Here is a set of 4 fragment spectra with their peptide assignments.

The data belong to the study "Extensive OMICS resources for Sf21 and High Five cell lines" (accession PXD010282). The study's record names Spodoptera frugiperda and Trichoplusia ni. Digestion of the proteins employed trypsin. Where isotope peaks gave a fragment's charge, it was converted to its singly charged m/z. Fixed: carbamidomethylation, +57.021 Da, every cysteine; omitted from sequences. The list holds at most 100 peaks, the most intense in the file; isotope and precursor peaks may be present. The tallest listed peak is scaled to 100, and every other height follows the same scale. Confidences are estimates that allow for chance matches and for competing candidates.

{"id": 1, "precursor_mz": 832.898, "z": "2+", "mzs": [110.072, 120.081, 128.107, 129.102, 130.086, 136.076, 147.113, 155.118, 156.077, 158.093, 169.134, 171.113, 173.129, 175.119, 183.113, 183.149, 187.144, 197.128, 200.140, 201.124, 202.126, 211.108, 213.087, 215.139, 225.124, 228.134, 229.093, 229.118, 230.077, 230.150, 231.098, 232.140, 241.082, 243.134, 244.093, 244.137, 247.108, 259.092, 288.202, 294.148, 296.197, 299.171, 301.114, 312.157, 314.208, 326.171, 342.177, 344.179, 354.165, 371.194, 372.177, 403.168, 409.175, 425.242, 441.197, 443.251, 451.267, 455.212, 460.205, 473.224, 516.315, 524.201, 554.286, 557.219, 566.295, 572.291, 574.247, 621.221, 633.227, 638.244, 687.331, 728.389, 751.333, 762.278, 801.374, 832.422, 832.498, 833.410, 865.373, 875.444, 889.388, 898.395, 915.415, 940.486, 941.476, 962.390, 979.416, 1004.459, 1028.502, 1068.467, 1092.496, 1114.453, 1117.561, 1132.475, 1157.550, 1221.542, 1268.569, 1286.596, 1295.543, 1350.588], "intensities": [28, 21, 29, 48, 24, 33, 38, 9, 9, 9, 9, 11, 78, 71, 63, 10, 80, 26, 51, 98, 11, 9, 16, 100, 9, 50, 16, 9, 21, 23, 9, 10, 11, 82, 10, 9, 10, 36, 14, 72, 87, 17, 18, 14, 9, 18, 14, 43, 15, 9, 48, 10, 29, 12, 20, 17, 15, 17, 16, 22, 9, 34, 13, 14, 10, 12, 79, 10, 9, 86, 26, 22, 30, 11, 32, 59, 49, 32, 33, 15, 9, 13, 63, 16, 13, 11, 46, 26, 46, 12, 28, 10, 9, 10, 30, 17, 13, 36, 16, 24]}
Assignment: VTIEELNNINDDM[+15.9949]K with an M+1 precursor [99%]
Modifications: oxidation on M13; Theoretical neutral mass: 1662.7771 Da; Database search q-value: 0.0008
Peak assignments:
m/z 147.113: y1
m/z 294.148: y2
m/z 409.175: y3
m/z 524.201: y4
m/z 638.244: y5
m/z 751.333: y6
m/z 865.373: y7
m/z 979.416: y8
m/z 1092.496: y9
m/z 1221.542: y10
m/z 1350.588: y11
m/z 201.124: b2
m/z 314.208: b3
m/z 443.251: b4
m/z 572.291: b5
m/z 129.102: y1-H2O
m/z 130.086: y1-NH3
m/z 230.150: y2-CH4SO
m/z 460.205: y4-CH4SO
m/z 574.247: y5-CH4SO
m/z 621.221: y5-NH3
m/z 687.331: y6-CH4SO
m/z 801.374: y7-CH4SO
m/z 915.415: y8-CH4SO
m/z 962.390: y8-NH3
m/z 1028.502: y9-CH4SO
m/z 1157.550: y10-CH4SO
m/z 183.113: b2-H2O
m/z 296.197: b3-H2O
m/z 425.242: b4-H2O
m/z 554.286: b5-H2O
m/z 173.129: a2
m/z 326.171: int. TIE-H2O
m/z 342.177: int. LNN
m/z 344.179: int. TIE
m/z 354.165: int. IEE-H2O
m/z 372.177: int. IEE
m/z 473.224: int. TIEE
m/z 202.126: b2 iso1

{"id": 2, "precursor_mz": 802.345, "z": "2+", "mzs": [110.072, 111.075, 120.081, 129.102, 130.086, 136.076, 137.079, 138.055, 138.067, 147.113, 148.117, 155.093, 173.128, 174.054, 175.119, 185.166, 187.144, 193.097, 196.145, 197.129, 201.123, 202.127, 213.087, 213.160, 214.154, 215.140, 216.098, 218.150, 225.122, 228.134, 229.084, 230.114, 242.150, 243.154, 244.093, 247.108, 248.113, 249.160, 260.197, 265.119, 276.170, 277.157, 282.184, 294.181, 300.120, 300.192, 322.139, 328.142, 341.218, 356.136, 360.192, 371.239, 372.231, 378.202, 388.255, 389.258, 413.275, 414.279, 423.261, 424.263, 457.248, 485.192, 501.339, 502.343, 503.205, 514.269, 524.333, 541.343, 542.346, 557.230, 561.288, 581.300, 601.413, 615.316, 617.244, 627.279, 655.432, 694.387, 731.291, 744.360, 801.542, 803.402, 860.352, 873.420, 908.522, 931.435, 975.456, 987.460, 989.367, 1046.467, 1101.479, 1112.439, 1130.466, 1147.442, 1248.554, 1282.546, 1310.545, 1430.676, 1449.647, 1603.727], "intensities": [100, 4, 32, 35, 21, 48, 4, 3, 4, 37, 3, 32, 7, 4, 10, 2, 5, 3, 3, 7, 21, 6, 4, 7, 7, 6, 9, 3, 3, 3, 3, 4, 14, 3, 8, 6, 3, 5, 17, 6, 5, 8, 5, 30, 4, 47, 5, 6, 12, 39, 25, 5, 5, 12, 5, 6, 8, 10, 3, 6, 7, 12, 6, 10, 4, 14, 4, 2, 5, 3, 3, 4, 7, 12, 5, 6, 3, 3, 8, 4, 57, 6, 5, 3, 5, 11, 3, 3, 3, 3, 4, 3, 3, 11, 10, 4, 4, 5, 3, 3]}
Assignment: HW[+31.9898]FNNEETGYFK [90%]
Modifications: dioxidation on W2; Theoretical neutral mass: 1602.6739 Da; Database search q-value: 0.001
Peak assignments:
m/z 147.113: y1
m/z 294.181: y2
m/z 457.248: y3
m/z 514.269: y4
m/z 615.316: y5
m/z 744.360: y6
m/z 987.460: y8
m/z 1101.479: y9
m/z 1248.554: y10
m/z 356.136: b2
m/z 503.205: b3
m/z 617.244: b4
m/z 731.291: b5
m/z 989.367: b7
m/z 1147.442: b9
m/z 129.102: y1-H2O
m/z 130.086: y1-NH3
m/z 276.170: y2-H2O
m/z 277.157: y2-NH3
m/z 485.192: b3-H2O
m/z 328.142: a2
m/z 216.098: int. NE-CO
m/z 244.093: int. NE
m/z 322.139: int. TGY
m/z 110.072: Imm-H
m/z 120.081: Imm-F
m/z 136.076: Imm-Y
m/z 111.075: Imm-H iso1
m/z 137.079: Imm-Y iso1
m/z 148.117: y1 iso1

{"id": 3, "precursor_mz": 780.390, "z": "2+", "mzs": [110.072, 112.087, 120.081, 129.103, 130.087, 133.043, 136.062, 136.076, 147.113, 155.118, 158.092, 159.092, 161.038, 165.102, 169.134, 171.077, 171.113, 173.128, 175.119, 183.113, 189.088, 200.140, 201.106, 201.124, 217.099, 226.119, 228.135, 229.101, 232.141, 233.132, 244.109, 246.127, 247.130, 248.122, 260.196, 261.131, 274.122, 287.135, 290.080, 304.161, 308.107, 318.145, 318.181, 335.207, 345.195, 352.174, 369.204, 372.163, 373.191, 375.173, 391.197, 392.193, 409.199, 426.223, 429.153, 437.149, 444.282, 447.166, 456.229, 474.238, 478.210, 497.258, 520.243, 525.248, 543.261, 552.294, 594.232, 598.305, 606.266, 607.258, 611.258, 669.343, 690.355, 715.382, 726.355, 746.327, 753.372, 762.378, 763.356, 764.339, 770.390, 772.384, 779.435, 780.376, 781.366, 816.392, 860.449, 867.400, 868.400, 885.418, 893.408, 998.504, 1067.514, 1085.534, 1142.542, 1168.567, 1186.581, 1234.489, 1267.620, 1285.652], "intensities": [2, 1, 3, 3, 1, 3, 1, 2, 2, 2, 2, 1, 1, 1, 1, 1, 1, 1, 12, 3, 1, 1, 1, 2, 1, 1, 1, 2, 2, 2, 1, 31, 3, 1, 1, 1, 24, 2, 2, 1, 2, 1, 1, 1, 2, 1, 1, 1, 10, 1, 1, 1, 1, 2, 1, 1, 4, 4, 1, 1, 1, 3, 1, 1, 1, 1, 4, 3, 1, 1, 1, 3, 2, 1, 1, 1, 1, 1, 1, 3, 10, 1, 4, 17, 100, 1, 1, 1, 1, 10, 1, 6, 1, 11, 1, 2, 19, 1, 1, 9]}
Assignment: CLVTSLDTATAGHGR with an M+1 precursor [99%]
Modifications: only the fixed ones; Theoretical neutral mass: 1557.7569 Da; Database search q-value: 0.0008
Peak assignments:
m/z 175.119: y1
m/z 232.141: y2
m/z 369.204: y3
m/z 426.223: y4
m/z 497.258: y5
m/z 598.305: y6
m/z 669.343: y7
m/z 770.390: y8
m/z 885.418: y9
m/z 998.504: y10
m/z 1085.534: y11
m/z 1186.581: y12
m/z 1285.652: y13
m/z 274.122: b2
m/z 373.191: b3
m/z 474.238: b4
m/z 158.092: y1-NH3
m/z 352.174: y3-NH3
m/z 409.199: y4-NH3
m/z 867.400: y9-H2O
m/z 1067.514: y11-H2O
m/z 1168.567: y12-H2O
m/z 456.229: b4-H2O
m/z 133.043: a1
m/z 246.127: a2
m/z 345.195: a3
m/z 171.077: int. TS-H2O
m/z 173.128: int. VT-CO
m/z 183.113: int. VT-H2O
m/z 189.088: int. TS
m/z 201.124: int. VT
m/z 110.072: Imm-H
m/z 112.087: Imm-R-NH3
m/z 247.130: a2 iso1
m/z 868.400: y9-H2O iso1

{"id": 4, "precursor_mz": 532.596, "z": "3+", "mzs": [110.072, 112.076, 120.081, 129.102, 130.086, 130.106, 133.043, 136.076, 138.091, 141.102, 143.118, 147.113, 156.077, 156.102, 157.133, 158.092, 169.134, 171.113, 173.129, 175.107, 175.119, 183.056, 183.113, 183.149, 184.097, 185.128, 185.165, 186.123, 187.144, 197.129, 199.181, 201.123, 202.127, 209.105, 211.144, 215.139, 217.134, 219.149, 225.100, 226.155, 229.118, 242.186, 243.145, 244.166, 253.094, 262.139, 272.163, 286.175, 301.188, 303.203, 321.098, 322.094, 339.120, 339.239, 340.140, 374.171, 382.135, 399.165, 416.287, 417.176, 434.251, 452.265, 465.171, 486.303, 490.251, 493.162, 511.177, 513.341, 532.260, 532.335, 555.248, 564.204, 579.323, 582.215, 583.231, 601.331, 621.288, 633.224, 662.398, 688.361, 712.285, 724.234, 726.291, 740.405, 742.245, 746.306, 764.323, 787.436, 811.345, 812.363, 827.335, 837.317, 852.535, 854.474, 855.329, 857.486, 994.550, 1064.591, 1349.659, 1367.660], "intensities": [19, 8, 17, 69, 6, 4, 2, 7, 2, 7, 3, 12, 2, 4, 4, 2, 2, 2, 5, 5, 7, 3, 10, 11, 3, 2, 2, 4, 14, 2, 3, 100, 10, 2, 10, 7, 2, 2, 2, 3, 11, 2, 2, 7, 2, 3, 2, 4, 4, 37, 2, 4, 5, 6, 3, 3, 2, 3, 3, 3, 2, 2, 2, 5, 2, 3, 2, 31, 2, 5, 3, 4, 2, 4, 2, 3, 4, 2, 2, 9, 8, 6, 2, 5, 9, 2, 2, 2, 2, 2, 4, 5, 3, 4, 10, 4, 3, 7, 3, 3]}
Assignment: DLEEDHACIPIK[+27.9949]K [90%]
Modifications: formylation on K12; Theoretical neutral mass: 1594.7661 Da; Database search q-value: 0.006
Peak assignments:
m/z 147.113: y1
m/z 303.203: y2
m/z 416.287: y3
m/z 513.341: y4
m/z 857.486: y7
m/z 994.550: y8
m/z 1367.660: y11
m/z 229.118: b2
m/z 129.102: y1-H2O
m/z 130.086: y1-NH3
m/z 286.175: y2-NH3
m/z 1349.659: y11-H2O
m/z 201.123: a2
m/z 382.135: int. EDH
m/z 511.177: int. EEDH
m/z 110.072: Imm-H
m/z 133.043: Imm-C(cam)
m/z 130.106: y1-H2O iso1
m/z 202.127: a2 iso1